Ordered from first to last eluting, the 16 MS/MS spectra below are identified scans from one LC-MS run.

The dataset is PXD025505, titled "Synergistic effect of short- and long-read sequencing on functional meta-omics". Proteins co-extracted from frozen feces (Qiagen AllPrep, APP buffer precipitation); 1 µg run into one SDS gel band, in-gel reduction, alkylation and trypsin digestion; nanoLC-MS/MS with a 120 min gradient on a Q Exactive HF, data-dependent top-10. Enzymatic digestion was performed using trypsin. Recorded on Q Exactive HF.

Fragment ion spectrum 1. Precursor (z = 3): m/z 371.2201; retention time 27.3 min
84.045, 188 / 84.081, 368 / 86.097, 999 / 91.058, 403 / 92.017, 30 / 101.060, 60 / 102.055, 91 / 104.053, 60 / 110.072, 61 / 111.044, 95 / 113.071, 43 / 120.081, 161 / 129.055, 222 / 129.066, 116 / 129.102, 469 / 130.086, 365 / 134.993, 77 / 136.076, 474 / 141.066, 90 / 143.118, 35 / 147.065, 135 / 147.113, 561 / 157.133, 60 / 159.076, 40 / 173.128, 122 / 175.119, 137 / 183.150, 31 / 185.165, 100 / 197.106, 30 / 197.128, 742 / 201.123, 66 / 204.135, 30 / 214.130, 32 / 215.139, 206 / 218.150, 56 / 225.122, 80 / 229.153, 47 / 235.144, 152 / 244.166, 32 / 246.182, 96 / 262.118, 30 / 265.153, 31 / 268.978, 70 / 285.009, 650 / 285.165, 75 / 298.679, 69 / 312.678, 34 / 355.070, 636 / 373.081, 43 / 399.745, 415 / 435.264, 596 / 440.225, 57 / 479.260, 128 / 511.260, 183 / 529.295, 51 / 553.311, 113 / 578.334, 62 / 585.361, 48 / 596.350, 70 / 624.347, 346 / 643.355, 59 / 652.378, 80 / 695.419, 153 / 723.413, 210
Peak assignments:
147.113 y1 +K
246.182 y2 +V
585.361 y5 +PEL
399.745 y7++ +GR
435.264 y8++ +A
624.347 b6
312.678 b6++
129.102 y1-H2O
130.086 y1-NH3
229.153 y2-NH3
225.122 b2-H2O
102.055 a1
215.139 a2
596.350 a6
285.165 int. AGR
440.225 int. GRPE
84.045 immonium E-H2O
84.081 immonium K-NH3
86.097 immonium L/I
Candidates, best first:
- ELAGRPELVK 99%
PTMs: none | Chemical formula: C49H86N14O15 | Precursor error: -1.1 ppm | Explained intensity: 45%

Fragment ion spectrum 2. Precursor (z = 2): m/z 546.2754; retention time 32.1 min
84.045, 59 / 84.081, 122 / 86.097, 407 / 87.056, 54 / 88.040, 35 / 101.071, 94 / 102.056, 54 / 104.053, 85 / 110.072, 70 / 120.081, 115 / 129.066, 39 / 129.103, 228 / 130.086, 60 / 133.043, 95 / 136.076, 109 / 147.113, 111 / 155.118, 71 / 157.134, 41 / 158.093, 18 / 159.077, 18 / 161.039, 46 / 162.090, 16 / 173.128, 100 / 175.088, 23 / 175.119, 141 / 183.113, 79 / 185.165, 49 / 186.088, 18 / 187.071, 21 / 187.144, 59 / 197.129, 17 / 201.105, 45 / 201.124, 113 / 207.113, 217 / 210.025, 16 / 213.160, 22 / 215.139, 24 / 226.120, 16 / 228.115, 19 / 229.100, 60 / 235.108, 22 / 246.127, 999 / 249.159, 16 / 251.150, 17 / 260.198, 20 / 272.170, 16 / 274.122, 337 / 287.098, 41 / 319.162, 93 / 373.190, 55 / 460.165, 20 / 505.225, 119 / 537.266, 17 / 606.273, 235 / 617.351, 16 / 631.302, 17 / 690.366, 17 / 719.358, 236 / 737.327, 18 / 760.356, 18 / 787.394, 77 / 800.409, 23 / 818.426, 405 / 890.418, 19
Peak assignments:
147.113 y1 +K
319.162 y3 +GD
505.225 y5 +GE
606.273 y6 +T
719.358 y7 +L
818.426 y8 +V
274.122 b2 +C[+57.0215]I
373.190 b3 +V
129.103 y1-H2O
130.086 y1-NH3
800.409 y8-H2O
133.043 a1
246.127 a2
537.266 parent-H2O++
159.077 int. TG
185.165 int. IV-CO
187.071 int. GE
187.144 int. LT-CO
197.129 int. LT-H2O
213.160 int. IV
215.139 int. LT
84.045 immonium E-H2O
84.081 immonium K-NH3
86.097 immonium L/I
88.040 immonium D
102.056 immonium E
Candidates, best first:
- C[+57.0215]IVLTGEGDK 99%
PTMs: carbamidomethylation on C1 | Chemical formula: C45H78N12O17S | Precursor error: +3.1 ppm | Explained intensity: 67%

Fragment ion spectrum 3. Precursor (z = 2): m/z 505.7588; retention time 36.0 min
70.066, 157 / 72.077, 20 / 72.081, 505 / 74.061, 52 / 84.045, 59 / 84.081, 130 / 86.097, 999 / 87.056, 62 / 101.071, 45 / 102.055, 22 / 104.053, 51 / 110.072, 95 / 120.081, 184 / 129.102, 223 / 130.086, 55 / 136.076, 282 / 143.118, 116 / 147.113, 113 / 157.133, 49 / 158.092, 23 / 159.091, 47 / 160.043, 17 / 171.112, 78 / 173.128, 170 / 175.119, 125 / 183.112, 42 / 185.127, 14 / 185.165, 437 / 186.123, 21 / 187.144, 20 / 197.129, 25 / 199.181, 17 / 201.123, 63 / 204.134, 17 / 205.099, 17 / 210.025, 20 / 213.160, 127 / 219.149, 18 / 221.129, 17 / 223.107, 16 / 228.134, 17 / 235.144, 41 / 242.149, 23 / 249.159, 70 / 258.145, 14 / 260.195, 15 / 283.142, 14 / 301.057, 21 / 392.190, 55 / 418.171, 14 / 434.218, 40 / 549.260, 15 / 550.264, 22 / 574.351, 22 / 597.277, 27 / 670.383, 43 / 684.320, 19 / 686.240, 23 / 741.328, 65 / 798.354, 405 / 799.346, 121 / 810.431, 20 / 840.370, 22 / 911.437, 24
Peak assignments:
175.119 y1 +R
434.218 y4 +AMG
597.277 y5 +Y
684.320 y6 +S
741.328 y7 +G
798.354 y8 +G
911.437 y9 +L
213.160 b2 +VL
158.092 y1-NH3
185.165 a2
143.118 int. LG-CO
171.112 int. LG
228.134 int. LGG
72.081 immonium V
86.097 immonium L/I
104.053 immonium M
136.076 immonium Y
Candidates, best first:
- VLGGSYAMGR 99%
PTMs: none | Chemical formula: C43H71N13O13S | Precursor error: +1.5 ppm | Explained intensity: 59%

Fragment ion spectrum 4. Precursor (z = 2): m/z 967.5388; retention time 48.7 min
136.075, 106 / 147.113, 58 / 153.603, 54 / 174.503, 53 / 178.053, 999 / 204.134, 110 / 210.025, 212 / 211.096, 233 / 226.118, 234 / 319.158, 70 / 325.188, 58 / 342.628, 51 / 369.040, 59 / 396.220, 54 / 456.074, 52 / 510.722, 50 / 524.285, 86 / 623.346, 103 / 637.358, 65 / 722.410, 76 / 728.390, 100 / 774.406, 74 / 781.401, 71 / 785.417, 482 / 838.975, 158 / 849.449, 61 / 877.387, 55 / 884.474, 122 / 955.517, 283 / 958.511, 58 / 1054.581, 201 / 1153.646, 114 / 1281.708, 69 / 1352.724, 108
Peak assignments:
147.113 y1 +K
204.134 y2 +G
319.158 y3 +D
728.390 y8
785.417 y9 +G
884.474 y10 +V
955.517 y11 +A
1054.581 y12 +V
1153.646 y13 +V
1281.708 y14 +Q
1352.724 y15 +A
838.975 y18++ +PQV
781.401 b7
958.511 parent-H2O++
325.188 int. PQV
396.220 int. PQVA
623.346 int. PQVAQV
Candidates, best first:
- EKPQVAQVVAVGPGGVVDGK 99%
PTMs: none | Chemical formula: C85H144N24O27 | Precursor error: -0.1 ppm | Explained intensity: 47%

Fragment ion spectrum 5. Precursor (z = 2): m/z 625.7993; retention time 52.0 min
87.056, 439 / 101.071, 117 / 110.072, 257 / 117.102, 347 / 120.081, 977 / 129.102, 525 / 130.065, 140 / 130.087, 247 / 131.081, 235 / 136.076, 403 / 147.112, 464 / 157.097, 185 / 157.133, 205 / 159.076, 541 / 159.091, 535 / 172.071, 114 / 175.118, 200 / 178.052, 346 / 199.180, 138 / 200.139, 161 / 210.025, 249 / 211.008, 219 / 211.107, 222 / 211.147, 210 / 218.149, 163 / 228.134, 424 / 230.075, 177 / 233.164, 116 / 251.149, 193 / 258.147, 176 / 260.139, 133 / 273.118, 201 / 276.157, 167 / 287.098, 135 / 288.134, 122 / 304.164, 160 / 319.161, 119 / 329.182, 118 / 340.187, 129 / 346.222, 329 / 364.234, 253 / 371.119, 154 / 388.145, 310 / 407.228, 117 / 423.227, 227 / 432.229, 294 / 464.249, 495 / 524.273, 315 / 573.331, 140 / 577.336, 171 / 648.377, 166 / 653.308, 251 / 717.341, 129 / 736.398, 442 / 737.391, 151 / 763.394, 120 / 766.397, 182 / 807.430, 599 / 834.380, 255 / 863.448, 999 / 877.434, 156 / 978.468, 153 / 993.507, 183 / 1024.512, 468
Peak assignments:
147.112 y1 +K
276.157 y2 +E
423.227 y3 +F
524.273 y4 +T
653.308 y5 +E
766.397 y6 +L
863.448 y7 +P
432.229 y7++
978.468 y8 +D
159.076 b2 +TG
273.118 b3 +N
388.145 b4 +D
129.102 y1-H2O
130.087 y1-NH3
258.147 y2-H2O
371.119 b4-NH3
131.081 a2
287.098 int. GND
340.187 int. PLE
717.341 int. PLETFE
87.056 immonium N
120.081 immonium F
Candidates, best first:
- TGNDPLETFEK 99%
PTMs: none | Chemical formula: C54H83N13O21 | Precursor error: +1.1 ppm | Explained intensity: 42%

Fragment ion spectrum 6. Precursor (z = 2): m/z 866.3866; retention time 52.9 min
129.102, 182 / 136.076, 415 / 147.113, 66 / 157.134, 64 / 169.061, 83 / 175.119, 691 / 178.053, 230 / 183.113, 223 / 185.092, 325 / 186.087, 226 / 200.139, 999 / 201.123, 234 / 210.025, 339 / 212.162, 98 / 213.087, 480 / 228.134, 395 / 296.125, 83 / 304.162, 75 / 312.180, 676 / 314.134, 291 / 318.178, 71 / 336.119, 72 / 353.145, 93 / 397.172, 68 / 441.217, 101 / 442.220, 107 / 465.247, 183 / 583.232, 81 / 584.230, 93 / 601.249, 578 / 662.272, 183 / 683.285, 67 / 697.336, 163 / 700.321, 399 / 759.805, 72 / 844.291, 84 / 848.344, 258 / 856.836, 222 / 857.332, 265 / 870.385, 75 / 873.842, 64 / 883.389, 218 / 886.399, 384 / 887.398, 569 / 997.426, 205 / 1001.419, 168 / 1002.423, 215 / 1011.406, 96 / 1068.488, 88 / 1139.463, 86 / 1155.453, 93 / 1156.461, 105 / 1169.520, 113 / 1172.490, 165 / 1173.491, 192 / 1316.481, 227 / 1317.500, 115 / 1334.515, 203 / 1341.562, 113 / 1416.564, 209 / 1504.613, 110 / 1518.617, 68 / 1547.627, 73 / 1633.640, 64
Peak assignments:
147.113 y1 +K
318.178 y3 +GN
465.247 y4 +F
697.336 y6 +MT
883.389 y8 +GE
997.426 y9 +N
1068.488 y10 +A
1169.520 y11 +T
1341.562 y13 +GD
1504.613 y14 +Y
228.134 b2 +NI
129.102 y1-H2O
200.139 a2
336.119 int. YGD
136.076 immonium Y
Candidates, best first:
- NIYGDTANGEMTFGNK 99%
PTMs: none | Chemical formula: C73H110N20O27S | Precursor error: +1.0 ppm | Explained intensity: 25%

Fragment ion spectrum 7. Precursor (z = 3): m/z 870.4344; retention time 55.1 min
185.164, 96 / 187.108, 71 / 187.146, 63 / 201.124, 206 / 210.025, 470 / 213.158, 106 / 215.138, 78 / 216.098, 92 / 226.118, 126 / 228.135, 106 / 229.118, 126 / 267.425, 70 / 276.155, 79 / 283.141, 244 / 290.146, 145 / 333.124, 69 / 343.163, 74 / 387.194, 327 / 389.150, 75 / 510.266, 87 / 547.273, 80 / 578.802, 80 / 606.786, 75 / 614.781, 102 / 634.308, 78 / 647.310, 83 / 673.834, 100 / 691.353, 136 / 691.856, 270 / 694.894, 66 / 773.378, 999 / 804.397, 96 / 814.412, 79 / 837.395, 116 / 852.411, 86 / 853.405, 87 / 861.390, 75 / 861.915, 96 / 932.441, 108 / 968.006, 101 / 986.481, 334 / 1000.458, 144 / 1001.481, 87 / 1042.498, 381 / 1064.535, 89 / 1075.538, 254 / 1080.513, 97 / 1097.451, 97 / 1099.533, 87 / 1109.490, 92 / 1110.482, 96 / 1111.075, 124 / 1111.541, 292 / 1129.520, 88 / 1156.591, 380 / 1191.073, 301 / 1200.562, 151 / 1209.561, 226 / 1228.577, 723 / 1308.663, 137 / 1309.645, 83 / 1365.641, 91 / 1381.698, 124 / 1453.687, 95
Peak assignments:
290.146 y2 +DR
547.273 y4 +KE
773.378 y6 +PE
387.194 y6++
986.481 y8 +NV
1156.591 y10 +GL
578.802 y10++
1381.698 y12 +PQ
691.353 y12++
1075.538 y18++
1111.075 y19++ +A
1191.073 y20++ +C[+57.0215]
229.118 b2 +VE
389.150 b3 +C[+57.0215]
1042.498 b9
1228.577 b10 +W
614.781 b10++
1453.687 b12 +PQ
634.308 y11-NH3++
1209.561 b21-NH3++
201.124 a2
226.118 int. PQ
228.135 int. LN
283.141 int. PQG
333.124 int. C[+57.0215]AT
510.266 int. PQGLN
Candidates, best first:
- VEC[+57.0215]ATDRPIWPQGLNVPEKEDR 90%
PTMs: carbamidomethylation on C3 | Chemical formula: C112H177N33O37S | Precursor error: +4.2 ppm | Explained intensity: 58%

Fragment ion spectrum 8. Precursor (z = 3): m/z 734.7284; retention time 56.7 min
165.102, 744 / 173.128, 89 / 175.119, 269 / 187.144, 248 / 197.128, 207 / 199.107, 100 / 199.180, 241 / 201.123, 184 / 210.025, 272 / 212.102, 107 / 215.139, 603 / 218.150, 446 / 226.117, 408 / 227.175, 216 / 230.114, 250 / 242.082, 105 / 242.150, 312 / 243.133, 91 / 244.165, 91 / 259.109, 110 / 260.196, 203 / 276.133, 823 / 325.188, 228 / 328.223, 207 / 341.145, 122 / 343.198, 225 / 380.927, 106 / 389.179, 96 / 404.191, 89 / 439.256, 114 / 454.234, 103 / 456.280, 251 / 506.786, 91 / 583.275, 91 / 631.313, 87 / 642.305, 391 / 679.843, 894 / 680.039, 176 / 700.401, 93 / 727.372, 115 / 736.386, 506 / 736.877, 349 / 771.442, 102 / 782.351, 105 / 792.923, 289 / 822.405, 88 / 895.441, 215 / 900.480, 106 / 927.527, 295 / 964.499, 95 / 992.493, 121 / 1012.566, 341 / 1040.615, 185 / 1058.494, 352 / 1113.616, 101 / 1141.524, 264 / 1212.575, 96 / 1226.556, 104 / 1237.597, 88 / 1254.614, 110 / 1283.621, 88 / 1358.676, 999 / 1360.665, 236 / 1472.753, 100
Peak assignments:
218.150 y2 +AK
631.313 y11++
1358.676 y12 +P
679.843 y12++
736.386 y13++ +L
792.923 y14++ +I
276.133 b2 +FQ
404.191 b3 +Q
201.123 y2-NH3
727.372 y13-H2O++
259.109 b2-NH3
325.188 int. QTL-H2O
328.223 int. TLI
343.198 int. QTL
439.256 int. ILPD
456.280 int. QTLI
Candidates, best first:
- FQQTLILPDDVDKDKIDAK 90%
PTMs: none | Chemical formula: C98H160N24O33 | Precursor error: +2.5 ppm | Explained intensity: 37%

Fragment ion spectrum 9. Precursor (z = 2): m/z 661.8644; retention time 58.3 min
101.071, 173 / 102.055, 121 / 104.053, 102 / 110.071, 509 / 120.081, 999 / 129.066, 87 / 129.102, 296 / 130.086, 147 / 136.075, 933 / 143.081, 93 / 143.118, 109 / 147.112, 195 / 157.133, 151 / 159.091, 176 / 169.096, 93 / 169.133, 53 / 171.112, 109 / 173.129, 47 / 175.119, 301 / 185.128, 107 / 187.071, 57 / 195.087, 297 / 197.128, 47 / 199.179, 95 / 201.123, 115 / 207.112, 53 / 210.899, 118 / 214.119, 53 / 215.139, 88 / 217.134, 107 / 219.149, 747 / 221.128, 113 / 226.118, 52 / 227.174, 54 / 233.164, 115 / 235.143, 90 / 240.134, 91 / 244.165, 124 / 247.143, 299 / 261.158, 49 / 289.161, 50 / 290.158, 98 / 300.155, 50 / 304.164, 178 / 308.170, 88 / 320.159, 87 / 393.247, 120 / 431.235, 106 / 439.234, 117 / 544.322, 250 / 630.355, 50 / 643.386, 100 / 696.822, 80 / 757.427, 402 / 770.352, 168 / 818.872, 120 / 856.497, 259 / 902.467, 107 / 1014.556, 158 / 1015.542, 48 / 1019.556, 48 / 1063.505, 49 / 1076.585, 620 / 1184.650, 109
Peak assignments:
175.119 y1 +R
431.235 y3 +QQ
544.322 y4 +I
643.386 y5 +V
757.427 y6 +N
856.497 y7 +V
1019.556 y8 +Y
1076.585 y9 +G
247.143 b2 +FV
304.164 b3 +G
219.149 a2
214.119 int. VN
320.159 int. VGY
101.071 immonium Q
120.081 immonium F
136.075 immonium Y
Candidates, best first:
- FVGYVNVIQQR 99%
PTMs: none | Chemical formula: C61H95N17O16 | Precursor error: -0.0 ppm | Explained intensity: 50%

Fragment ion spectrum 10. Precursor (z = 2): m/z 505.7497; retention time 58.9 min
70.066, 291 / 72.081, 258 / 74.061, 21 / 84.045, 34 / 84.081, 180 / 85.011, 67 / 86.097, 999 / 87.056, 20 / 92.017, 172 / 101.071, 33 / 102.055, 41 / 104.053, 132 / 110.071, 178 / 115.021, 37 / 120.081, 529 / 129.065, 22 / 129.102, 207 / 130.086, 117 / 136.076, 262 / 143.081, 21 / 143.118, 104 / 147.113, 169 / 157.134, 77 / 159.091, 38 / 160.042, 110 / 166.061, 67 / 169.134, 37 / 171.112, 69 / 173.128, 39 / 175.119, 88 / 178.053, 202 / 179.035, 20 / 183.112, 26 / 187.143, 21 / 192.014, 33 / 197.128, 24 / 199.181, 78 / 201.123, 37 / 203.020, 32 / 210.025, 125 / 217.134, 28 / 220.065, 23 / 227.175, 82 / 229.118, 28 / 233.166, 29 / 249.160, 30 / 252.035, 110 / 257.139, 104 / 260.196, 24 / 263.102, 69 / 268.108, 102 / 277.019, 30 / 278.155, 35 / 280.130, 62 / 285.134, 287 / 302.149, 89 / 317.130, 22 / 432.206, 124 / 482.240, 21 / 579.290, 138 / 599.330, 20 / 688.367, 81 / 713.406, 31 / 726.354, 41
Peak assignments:
147.113 y1 +K
278.155 y2 +M
482.240 y4 +GF
579.290 y5 +P
726.354 y6 +F
285.134 b2 +FH
432.206 b3 +F
129.102 y1-H2O
130.086 y1-NH3
257.139 a2
302.149 int. FPG
70.066 immonium P
84.081 immonium K-NH3
104.053 immonium M
110.071 immonium H
120.081 immonium F
Candidates, best first:
- FHFPGFMK 99%
PTMs: none | Chemical formula: C51H67N11O9S | Precursor error: +0.4 ppm | Explained intensity: 40%

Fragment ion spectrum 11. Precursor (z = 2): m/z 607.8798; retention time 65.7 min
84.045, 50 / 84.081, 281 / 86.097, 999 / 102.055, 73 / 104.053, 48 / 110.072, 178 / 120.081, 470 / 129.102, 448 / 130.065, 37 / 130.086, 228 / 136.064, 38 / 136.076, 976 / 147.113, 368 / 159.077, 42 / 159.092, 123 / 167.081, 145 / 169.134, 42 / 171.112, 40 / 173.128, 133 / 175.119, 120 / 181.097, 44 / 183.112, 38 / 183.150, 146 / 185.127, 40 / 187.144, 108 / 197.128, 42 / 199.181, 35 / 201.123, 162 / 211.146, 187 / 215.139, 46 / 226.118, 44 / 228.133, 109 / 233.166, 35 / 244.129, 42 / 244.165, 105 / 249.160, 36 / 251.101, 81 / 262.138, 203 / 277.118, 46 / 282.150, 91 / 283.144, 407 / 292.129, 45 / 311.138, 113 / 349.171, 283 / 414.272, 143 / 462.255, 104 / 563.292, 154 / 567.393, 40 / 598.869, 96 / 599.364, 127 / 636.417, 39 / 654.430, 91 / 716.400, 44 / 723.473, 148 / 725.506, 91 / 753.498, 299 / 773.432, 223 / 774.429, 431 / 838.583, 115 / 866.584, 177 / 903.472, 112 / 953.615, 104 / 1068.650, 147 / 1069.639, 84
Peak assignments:
147.113 y1 +K
262.138 y2 +D
349.171 y3 +S
462.255 y4 +L
567.393 b5
654.430 b6 +S
753.498 b7 +V
866.584 b8 +L
953.615 b9 +S
1068.650 b10 +D
129.102 y1-H2O
130.086 y1-NH3
244.129 y2-H2O
636.417 b6-H2O
725.506 a7
838.583 a8
598.869 parent-H2O++
599.364 parent-NH3++
84.081 immonium K-NH3
86.097 immonium L/I
Candidates, best first:
- RLALLSVLSDK 99%
PTMs: none | Chemical formula: C54H99N15O16 | Precursor error: +4.6 ppm | Explained intensity: 42%

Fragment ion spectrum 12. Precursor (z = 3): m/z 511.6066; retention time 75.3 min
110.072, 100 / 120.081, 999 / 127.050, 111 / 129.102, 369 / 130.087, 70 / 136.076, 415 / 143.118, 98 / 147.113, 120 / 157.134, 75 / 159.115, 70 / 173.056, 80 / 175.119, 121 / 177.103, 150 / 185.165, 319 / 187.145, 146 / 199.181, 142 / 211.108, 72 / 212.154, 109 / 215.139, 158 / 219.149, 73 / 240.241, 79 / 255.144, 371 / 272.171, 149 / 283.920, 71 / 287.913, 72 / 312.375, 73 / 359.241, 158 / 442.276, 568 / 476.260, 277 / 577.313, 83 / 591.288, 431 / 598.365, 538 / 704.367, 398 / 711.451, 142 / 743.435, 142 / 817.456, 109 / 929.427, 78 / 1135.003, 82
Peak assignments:
175.119 y1 +R
272.171 y2 +P
442.276 y4 +GL
598.365 y6 +GV
711.451 y7 +L
173.056 b2 +GD
255.144 y2-NH3
136.076 immonium Y
Candidates, best first:
- GDSYLNTALGVGLPR 90%
PTMs: none | Chemical formula: C67H109N19O22 | Precursor error: -1.0 ppm | Explained intensity: 31%

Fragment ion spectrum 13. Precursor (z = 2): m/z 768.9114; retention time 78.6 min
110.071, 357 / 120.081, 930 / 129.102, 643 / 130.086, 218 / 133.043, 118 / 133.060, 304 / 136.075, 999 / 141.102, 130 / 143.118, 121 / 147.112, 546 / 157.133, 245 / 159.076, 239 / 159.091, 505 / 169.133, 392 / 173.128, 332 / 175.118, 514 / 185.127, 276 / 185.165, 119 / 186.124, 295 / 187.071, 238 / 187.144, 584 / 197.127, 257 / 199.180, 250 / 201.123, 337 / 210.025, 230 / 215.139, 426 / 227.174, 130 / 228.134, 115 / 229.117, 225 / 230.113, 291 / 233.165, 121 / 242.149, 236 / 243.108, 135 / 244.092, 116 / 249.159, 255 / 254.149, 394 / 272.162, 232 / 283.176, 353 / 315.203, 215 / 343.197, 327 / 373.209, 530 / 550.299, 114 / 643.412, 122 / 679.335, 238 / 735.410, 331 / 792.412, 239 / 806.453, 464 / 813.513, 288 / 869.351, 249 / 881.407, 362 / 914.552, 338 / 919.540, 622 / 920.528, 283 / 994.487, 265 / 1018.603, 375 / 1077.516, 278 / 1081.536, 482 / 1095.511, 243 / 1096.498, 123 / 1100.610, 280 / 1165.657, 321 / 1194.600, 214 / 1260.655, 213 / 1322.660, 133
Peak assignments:
147.112 y1 +K
881.407 y7
994.487 y8 +L
1081.536 y9 +S
1194.600 y10 +I
1322.660 y12 +GA
215.139 b2 +LT
272.162 b3 +G
343.197 b4 +A
129.102 y1-H2O
130.086 y1-NH3
197.127 b2-H2O
254.149 b3-H2O
187.144 a2
315.203 a4
230.113 int. TGA
242.149 int. GAI
120.081 immonium F
Candidates, best first:
- LTGAISLNPNFFDK 90%
PTMs: none | Chemical formula: C71H109N17O21 | Precursor error: +6.4 ppm | Explained intensity: 34%

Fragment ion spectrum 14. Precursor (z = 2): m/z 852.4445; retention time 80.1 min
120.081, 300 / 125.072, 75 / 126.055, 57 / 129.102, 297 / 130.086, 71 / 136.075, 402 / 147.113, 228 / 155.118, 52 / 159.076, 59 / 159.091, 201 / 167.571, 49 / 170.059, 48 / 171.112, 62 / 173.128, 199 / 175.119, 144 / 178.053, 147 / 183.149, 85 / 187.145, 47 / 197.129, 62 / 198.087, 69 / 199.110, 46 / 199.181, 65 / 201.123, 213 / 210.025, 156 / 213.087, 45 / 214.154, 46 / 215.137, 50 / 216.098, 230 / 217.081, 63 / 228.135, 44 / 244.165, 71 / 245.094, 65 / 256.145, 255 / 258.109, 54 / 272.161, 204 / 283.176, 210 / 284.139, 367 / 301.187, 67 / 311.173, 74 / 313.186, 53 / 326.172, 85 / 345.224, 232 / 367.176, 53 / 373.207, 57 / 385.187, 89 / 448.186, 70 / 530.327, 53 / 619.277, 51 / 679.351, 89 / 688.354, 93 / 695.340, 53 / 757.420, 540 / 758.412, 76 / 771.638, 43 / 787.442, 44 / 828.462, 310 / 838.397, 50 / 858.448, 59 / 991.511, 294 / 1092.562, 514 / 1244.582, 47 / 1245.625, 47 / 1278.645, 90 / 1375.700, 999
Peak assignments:
175.119 y1 +R
345.224 y3 +LG
757.420 y7
828.462 y8 +A
991.511 y9 +Y
1092.562 y10 +T
1278.645 y11 +W
1375.700 y12 +P
688.354 y12++
216.098 b3 +AGS
679.351 y12-H2O++
198.087 b3-H2O
311.173 b4-H2O
171.112 int. LG
173.128 int. SI-CO
197.129 int. PV
201.123 int. SI
217.081 int. TD
256.145 int. PW-CO
284.139 int. PW
367.176 int. PWT-H2O
385.187 int. PWT
136.075 immonium Y
159.091 immonium W
Candidates, best first:
- AGSIPWTYAPVTDLGR 99%
PTMs: none | Chemical formula: C78H118N20O23 | Precursor error: +3.9 ppm | Explained intensity: 62%

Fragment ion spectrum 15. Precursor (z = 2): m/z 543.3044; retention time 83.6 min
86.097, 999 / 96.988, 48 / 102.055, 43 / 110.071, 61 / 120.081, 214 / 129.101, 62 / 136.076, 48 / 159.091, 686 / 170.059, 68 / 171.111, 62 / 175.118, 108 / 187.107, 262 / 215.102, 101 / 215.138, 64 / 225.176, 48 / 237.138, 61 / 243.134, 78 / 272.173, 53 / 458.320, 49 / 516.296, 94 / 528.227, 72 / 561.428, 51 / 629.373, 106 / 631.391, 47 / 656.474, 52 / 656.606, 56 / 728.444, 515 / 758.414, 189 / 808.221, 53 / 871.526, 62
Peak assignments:
175.118 y1 +R
272.173 y2 +P
516.296 y4 +LM
629.373 y5 +I
758.414 y6 +E
215.102 b2 +DV
187.107 a2
215.138 int. IE-CO
243.134 int. IE
86.097 immonium L/I
102.055 immonium E
Candidates, best first:
- DVIEILMPR 99%
PTMs: none | Chemical formula: C48H84N12O14S | Precursor error: -0.8 ppm | Explained intensity: 48%

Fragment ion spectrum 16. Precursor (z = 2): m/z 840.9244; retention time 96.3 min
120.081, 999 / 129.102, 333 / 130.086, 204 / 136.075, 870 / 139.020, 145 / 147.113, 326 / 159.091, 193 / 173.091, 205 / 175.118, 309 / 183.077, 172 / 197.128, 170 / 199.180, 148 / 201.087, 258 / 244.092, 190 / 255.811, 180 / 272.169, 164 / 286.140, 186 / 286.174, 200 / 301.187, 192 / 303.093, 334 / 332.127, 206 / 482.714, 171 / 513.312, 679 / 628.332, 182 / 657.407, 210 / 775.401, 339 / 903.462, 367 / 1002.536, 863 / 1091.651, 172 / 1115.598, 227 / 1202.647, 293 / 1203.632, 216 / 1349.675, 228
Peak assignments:
175.118 y1 +R
513.312 y5
628.332 y6 +D
775.401 y7 +F
903.462 y8 +Q
1002.536 y9 +V
1202.647 y11 +SI
201.087 b2 +EA
332.127 b3 +M
183.077 b2-H2O
173.091 a2
120.081 immonium F
Candidates, best first:
- EAMFSIVQFDLPGAR 99%
PTMs: none | Chemical formula: C76H117N19O22S | Precursor error: +0.1 ppm | Explained intensity: 49%